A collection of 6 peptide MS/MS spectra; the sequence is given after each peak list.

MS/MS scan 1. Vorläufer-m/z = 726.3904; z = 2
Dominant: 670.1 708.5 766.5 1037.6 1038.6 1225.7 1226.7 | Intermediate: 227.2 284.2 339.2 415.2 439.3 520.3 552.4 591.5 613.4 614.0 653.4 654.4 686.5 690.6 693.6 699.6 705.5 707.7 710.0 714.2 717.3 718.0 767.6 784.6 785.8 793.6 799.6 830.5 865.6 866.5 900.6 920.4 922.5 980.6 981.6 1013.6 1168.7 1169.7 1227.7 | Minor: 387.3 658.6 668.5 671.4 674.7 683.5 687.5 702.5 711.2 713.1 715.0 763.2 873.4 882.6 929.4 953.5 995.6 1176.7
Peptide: ILGMGDVLTLYEK
Certainty: high
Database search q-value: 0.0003
Fragment annotation: y3 at 439.3, y4 at 552.4, y5 at 653.4, y6 at 766.5, y7 at 865.6, y8 at 980.6, y9 at 1037.6, y10 at 1168.7, y11 at 1225.7, y11^2 at 613.4, y12^2 at 670.1, b2 at 227.2, b3 at 284.2, b4 at 415.2, b7 at 686.5, b8 at 799.6, b9 at 900.6, b10 at 1013.6, b11 at 1176.7, b7-18 at 668.5, b9-18 at 882.6, b10-18 at 995.6, a4 at 387.3, precursor-18^2 at 717.3, y5+i at 654.4, b7+i at 687.5, y6+i at 767.6, y7+i at 866.5, y8+i at 981.6, y9+i at 1038.6, y10+i at 1169.7, y11+i at 1226.7

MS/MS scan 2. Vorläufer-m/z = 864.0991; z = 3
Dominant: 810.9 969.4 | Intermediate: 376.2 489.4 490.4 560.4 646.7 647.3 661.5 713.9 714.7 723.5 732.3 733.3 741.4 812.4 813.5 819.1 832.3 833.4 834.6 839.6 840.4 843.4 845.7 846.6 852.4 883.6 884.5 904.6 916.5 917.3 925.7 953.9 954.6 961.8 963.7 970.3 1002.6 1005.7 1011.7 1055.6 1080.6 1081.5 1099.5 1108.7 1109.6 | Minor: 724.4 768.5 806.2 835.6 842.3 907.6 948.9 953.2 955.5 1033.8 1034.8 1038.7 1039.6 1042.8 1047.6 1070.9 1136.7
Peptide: AAAAAAAATAAAATATADTATATATAIGSGR
Certainty: high
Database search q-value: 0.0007
Fragment annotation: y4 at 376.2, y5 at 489.4, y6 at 560.4, y7 at 661.5, y8 at 732.3, y9 at 833.4, y10 at 904.6, y14^2 at 646.7, y17^2 at 768.5, y18^2 at 819.1, y21^2 at 925.7, y23^2 at 1011.7, b10 at 741.4, b11 at 812.4, b12 at 883.6, b13 at 954.6, b14 at 1055.6, y19-18^2 at 845.7, b11+i at 813.5, y9+i at 834.6, b13+i at 955.5

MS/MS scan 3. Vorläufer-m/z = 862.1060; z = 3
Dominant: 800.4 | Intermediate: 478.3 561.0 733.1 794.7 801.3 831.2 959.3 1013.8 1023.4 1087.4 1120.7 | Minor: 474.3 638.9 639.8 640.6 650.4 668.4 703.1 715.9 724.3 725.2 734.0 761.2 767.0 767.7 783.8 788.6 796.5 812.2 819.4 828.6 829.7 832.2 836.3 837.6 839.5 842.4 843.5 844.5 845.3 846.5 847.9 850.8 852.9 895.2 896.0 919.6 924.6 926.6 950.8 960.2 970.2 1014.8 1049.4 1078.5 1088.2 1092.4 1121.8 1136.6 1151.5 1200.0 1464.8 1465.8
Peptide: ADPQQQQQQQQRPPPASAPASVVK
Certainty: high
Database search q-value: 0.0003
Fragment annotation: y10 at 926.6, y12^2 at 561.0, y13^2 at 638.9, y14^2 at 703.1, y15^2 at 767.0, y16^2 at 831.2, y17^2 at 895.2, y18^2 at 959.3, y19^2 at 1023.4, y20^2 at 1087.4, y22^3 at 800.4, b6 at 668.4, b7 at 796.5, b12 at 1464.8, b12^2 at 733.1, y12 or b21^2 at 1120.7, b12+i at 1465.8

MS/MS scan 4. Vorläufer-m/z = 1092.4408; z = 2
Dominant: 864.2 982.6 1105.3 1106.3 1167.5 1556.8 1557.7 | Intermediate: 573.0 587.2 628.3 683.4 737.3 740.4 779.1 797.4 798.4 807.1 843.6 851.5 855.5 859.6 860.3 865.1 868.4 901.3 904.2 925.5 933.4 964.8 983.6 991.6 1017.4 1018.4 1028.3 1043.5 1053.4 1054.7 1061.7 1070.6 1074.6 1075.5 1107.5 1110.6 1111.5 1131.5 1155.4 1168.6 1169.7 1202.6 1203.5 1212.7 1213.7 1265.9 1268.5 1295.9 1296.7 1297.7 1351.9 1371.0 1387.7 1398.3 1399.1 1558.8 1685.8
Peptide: YGYDEPYEGGAGGAGGGGGYSSR
Certainty: high
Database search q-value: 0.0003
Fragment annotation: y7 at 683.4, y8 at 740.4, y9 at 797.4, y10 at 868.4, y11 at 925.5, y12 at 982.6, y14 at 1110.6, y15 at 1167.5, y16 at 1296.7, y18 at 1556.8, y18^2 at 779.1, y19 at 1685.8, y19^2 at 843.6, b5 at 628.3, b8 at 1017.4, b9 at 1074.6, b10 at 1131.5, b11 at 1202.6, b14 at 1387.7, b17 at 1558.8, y10-17 at 851.5, y9+i at 798.4, y12+i at 983.6, b8+i at 1018.4, b9+i at 1075.5, y14+i at 1111.5, y15+i at 1168.6, y16+i at 1297.7, y18+i at 1557.7

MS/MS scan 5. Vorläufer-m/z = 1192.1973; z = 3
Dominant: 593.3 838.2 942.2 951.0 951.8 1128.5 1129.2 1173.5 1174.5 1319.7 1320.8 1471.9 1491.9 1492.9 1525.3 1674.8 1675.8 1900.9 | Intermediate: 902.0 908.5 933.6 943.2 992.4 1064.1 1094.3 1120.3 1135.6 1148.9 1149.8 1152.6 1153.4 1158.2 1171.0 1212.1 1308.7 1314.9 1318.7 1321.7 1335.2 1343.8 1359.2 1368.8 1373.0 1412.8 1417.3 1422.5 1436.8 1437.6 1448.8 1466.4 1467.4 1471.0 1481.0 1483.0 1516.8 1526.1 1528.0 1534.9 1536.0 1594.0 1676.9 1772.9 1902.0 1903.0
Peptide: HQGQAAPGEQQQQQQQQPEEPSGGLGEASEGGSSK
Certainty: fairly high
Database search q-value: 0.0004
Fragment annotation: y10 at 908.5, y13 at 1135.6, y15 at 1319.7, y16 at 1448.8, y18 at 1674.8, y18^2 at 838.2, y19^2 at 902.0, y22^2 at 1094.3, y23^2 at 1158.2, y29^2 at 1491.9, b6 at 593.3, b14 at 1516.8, b16 at 1772.9, b17 at 1900.9, b17^2 at 951.0, b19^2 at 1064.1, b20^2 at 1128.5, b17-18^2 at 942.2, y15+i at 1320.8, y18+i at 1675.8, b17+i at 1902.0

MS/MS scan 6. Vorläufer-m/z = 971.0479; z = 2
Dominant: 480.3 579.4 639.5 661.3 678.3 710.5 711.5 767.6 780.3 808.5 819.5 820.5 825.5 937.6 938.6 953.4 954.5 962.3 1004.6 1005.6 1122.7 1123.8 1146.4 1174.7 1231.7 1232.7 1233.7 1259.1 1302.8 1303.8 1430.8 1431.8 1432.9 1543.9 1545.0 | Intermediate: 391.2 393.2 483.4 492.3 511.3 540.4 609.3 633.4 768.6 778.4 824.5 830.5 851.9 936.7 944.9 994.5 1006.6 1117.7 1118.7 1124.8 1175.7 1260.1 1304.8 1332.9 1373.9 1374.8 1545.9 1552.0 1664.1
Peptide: KVAVLGAAGGIGQPLSMLMK
Certainty: high
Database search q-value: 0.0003
Fragment annotation: y3 at 391.2, y5 at 609.3, y7 at 819.5, y9 at 1004.6, y10 at 1117.7, y11 at 1174.7, y12 at 1231.7, y13 at 1302.8, y14 at 1373.9, y15 at 1430.8, y16 at 1543.9, b5 at 511.3, b7 at 639.5, b8 at 710.5, b9 at 767.6, b10 at 824.5, b11 at 937.6, b12 at 994.5, b13 at 1122.7, b15 at 1332.9, b18 at 1664.1, a5 at 483.4, a6 at 540.4, precursor-18^2 at 962.3, b8+i at 711.5, y7+i at 820.5, b11+i at 938.6, y9+i at 1005.6, b13+i at 1123.8, y11+i at 1175.7, y13+i at 1303.8, y15+i at 1431.8

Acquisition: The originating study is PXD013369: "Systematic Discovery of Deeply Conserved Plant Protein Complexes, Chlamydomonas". The sample analysed here came from Chlamydomonas reinhardtii. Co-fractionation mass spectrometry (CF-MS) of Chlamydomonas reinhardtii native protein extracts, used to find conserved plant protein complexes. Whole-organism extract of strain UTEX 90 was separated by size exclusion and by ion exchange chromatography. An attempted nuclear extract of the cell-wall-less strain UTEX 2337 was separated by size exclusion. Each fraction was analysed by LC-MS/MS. Conditions of this sample: run type: fraction series; strain: UTEX 2337 (cell wall-less); material: whole cells; extract: nuclear extract (CelLytic PN kit); method: size exclusion fractionation (BioSep-SEC-s4000), Orbitrap Fusion; fraction: 34. enzyme=trypsin. Fragment tolerance: 0.5 m/z.